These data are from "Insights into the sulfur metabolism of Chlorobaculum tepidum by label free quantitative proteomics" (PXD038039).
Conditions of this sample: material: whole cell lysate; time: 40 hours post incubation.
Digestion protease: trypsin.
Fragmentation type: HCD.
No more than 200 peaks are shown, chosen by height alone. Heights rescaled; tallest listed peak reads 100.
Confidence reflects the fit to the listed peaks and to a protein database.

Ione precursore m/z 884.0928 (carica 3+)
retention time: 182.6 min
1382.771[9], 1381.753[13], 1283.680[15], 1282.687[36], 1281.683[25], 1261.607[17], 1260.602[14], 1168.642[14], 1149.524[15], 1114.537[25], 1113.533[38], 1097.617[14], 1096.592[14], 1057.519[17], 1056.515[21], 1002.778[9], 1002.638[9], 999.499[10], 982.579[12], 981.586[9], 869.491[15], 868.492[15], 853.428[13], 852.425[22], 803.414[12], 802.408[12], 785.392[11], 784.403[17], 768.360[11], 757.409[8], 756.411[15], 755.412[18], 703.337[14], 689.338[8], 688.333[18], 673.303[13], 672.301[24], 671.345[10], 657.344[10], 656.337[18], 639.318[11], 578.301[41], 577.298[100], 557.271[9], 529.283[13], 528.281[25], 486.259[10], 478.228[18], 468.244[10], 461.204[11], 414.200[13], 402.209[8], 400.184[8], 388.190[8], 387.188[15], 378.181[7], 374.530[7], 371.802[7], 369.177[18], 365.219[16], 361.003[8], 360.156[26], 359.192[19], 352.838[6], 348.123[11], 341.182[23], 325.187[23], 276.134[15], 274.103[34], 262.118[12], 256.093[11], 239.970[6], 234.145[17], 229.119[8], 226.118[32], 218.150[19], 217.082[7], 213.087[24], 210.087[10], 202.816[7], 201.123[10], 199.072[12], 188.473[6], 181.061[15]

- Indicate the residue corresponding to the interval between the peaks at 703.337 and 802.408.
  The peaks are 99.071 apart, matching valine (V) with residue mass 99.068.

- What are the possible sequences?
  QTFTPQVMTDIGAFGGFFQPDFAK (99%)

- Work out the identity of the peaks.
  y2 = 218.150 | y3 = 365.219 | y5 = 577.298 | y7 = 852.425 | y8 = 999.499 | y9 = 1056.515 | y10 = 1113.533 | y10++ = 557.271 | y11 = 1260.602 | y23++ = 1261.607 | b4 = 478.228 | b6 = 703.337 | b7 = 802.408 | b10 = 1149.524 | y2-NH3 = 201.123 | y6-NH3 = 688.333 | b2-NH3 = 213.087 | b3-NH3 = 360.156 | b4-NH3 = 461.204 | b7-H2O = 784.403 | FGG internal = 262.118 | GAF internal = 276.134 | PQV internal = 325.187 | MTD internal = 348.123 | PQVMTD internal = 672.301 | y5 13C = 578.301 | PQVMTD internal 13C = 673.303 | y6-NH3 13C = 689.338 | b7 13C = 803.414 | y7 13C = 853.428 | y9 13C = 1057.519 | y10 13C = 1114.537
Looks chimeric with: ESGLVNADILVQFFSK (2+, m/z 883.97): b2 = 217.082 | y2 = 234.145 | b3 = 274.103 | b4 = 387.188 | b5 = 486.259 | y4 = 528.281 | y5 = 656.337 | y6 = 755.412 | y7 = 868.492 | y11 = 1281.683